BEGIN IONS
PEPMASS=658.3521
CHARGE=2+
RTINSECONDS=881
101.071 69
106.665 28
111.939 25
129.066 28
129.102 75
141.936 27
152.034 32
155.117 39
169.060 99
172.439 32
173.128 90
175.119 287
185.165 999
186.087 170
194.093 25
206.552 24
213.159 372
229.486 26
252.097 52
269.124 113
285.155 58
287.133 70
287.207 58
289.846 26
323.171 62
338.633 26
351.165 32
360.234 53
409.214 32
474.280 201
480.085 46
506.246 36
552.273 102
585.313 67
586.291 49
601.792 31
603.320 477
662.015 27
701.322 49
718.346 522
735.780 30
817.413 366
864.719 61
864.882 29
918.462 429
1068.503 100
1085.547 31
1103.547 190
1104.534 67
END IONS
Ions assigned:
mz,ion
175.12,y1 +R
360.23,y3 +GK
474.28,y4 +N
603.32,y5 +E
718.35,y6 +D
817.41,y7 +V
409.21,y7^2
918.46,y8 +T
1103.55,y10 +GQ
552.27,y10^2
213.16,b2 +LV
585.31,y5-H2O
586.29,y5-NH3
701.32,y6-NH3
351.17,y6-NH3^2
185.17,a2
186.09,int GQ
269.12,int GQT-H2O
285.16,int VGQ
287.13,int GQT
101.07,imm(Q)
Interpretation: LVGQTVDENGKR 99%
Mods: none | Monoisotopic mass: 1314.6892 Da | Mass error: +0.4 ppm | Backbone bonds with an ion: 8 of 11 | Species: Priestia megaterium | Residues the ladder does not order: L1-V2, G3-Q4, G10-K11

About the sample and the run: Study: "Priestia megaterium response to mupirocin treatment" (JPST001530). Source species: Priestia megaterium NBRC 15308 = ATCC 14581. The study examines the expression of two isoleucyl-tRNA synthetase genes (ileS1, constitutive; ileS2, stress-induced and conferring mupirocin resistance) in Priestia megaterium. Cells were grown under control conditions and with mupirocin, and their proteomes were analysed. Enzyme used for proteolysis: trypsin. Measurements were performed with Q Exactive as the instrument.